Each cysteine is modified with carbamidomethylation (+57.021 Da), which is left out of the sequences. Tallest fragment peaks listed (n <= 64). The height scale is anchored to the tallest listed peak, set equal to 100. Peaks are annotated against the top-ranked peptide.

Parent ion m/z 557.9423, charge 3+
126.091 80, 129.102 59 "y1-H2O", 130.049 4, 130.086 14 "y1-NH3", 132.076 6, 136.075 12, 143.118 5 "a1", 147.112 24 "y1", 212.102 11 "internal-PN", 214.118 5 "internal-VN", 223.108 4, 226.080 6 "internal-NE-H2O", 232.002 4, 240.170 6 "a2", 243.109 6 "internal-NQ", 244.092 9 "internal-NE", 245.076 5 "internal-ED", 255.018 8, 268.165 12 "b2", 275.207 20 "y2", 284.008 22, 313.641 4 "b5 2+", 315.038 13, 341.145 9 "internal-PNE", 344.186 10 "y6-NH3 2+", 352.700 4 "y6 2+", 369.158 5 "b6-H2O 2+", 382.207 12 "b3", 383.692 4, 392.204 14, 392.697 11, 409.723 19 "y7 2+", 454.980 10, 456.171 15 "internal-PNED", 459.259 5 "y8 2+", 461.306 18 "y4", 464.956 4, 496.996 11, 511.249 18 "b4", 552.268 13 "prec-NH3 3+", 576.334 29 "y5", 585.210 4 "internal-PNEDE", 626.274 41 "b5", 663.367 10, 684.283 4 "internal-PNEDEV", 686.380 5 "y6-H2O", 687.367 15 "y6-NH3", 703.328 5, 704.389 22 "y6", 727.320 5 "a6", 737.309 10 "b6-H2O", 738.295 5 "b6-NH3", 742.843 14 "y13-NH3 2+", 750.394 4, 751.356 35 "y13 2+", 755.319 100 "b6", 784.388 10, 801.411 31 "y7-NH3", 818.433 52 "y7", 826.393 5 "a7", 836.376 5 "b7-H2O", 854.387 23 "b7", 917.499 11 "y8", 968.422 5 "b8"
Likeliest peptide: [+42.0106]-KPNEDEVNQDSVKK
ID confidence: 0.99
Modified residues: acetylation on the N-terminus | Calculated mass: 1670.8111 Da | Matched intensity: 76% | Protein match: Uncharacterized protein KIAA1143 (KIAA1143, Q96AT1) | Protein positions: 120-133

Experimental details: The origin of the sample is Homo sapiens. Proteolysis: trypsin. Fragment ions were generated by HCD.